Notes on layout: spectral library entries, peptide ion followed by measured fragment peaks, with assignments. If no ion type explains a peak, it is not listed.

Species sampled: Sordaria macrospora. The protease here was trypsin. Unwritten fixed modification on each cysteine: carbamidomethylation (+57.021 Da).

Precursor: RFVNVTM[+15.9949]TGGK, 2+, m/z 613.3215
129.102 11 y1-H2O
130.086 4 y1-NH3
147.113 6 y1
186.124 3 y2-H2O
187.108 1 y2-NH3
204.134 9 y2
261.156 9 y3
350.200 2 b6-H2O++
362.202 8 y4
445.240 3 y5-CH4SO
489.294 3 a4
503.247 3 b9-NH3++
517.283 3 b4
546.287 3 y6-CH4SO
581.321 100 p-CH4SO++
588.360 5 a5
604.313 5 p-H2O++
604.806 2 p-NH3++
610.285 1 y6
616.352 6 b5
689.406 1 a6
699.395 1 b6-H2O
717.400 5 b6
759.399 1 y8-CH4SO
800.441 6 b7-CH4SO
864.441 4 b7
901.488 3 b8-CH4SO
937.489 1 a8
958.511 4 b9-CH4SO
965.482 1 b8
1015.530 6 b10-CH4SO
1022.506 4 b9
1079.522 4 b10
Chance of being right: 99%

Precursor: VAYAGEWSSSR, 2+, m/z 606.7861
136.076 71 Imm-Y
143.118 24 a2
171.112 25 b2
175.118 4 y1
187.071 1 internal-GE
207.113 22 internal-AY-CO
235.107 18 internal-AY
258.109 1 internal-AGE
262.151 1 y2
292.128 3 internal-YAG
306.144 3 internal-AYA
332.156 1 y3-NH3
334.175 18 b3
349.182 5 y3
377.216 3 a4
405.209 2 b4
421.171 4 internal-YAGE
436.215 16 y4
521.727 1 y9++
622.295 39 y5
751.336 13 y6
790.341 4 y7-H2O
808.358 100 y7
879.395 72 y8
1024.436 2 y9-H2O
1042.460 41 y9
1113.503 13 y10
Chance of being right: 99%

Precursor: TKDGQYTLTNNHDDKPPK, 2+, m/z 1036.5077
147.113 3 y1
213.124 2 b2-NH3
226.155 6 y2-H2O
244.166 20 y2
301.115 2 internal-DGQ
323.207 11 y3-H2O
341.218 100 y3
345.177 6 b3
451.304 2 y4-H2O
469.312 29 y4
530.255 5 b5
584.337 11 y5
693.322 8 b6
699.372 3 y6
776.357 2 b7-H2O
794.370 5 b7
836.427 2 y7
855.413 3 y15-H2O++
855.903 3 y15-NH3++
864.422 17 y15++
866.404 3 b15++
889.444 2 b8-H2O
906.421 2 b16-NH3++
907.452 9 b8
913.429 2 y16-NH3++
914.923 7 b16++
921.936 11 y16++
950.469 2 y8
985.987 2 y17++
1008.496 3 b9
1064.513 9 y9
1122.545 3 b10
1165.569 21 y10
1236.579 3 b11
1278.655 10 y11
1373.643 3 b12
1379.694 15 y12
1488.669 14 b13
1542.757 14 y13
1585.679 3 b14-H2O
1586.663 4 b14-NH3
1603.703 36 b14
1714.746 10 b15-NH3
1727.840 3 y15
1731.791 56 b15
Chance of being right: 99%

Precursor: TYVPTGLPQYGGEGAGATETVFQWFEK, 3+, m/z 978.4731
213.087 6 internal-TE-H2O
226.118 24 internal-PQ
231.097 7 internal-TE
237.123 85 a2
256.129 12 internal-PTG
258.145 9 y2-H2O
265.118 98 b2
364.187 21 b3
369.214 37 internal-PTGL
389.181 12 internal-PQY
423.224 37 y3
462.212 9 internal-FQW
594.319 12 internal-PTGLPQ
609.302 57 y4
632.265 16 internal-PQYGGE
704.395 22 a7
714.384 22 b7-H2O
720.330 10 y5-NH3
732.394 60 b7
737.359 28 y5
757.383 15 y13++
884.427 100 y6
983.498 42 y7
1084.541 65 y8
1092.996 10 y20-NH3++
1120.560 6 b10
1213.590 41 y9
1314.633 65 y10
1385.658 16 y11
1442.687 47 y12
1813.817 10 y17
1976.871 11 y18
2201.996 32 y20
Chance of being right: 99%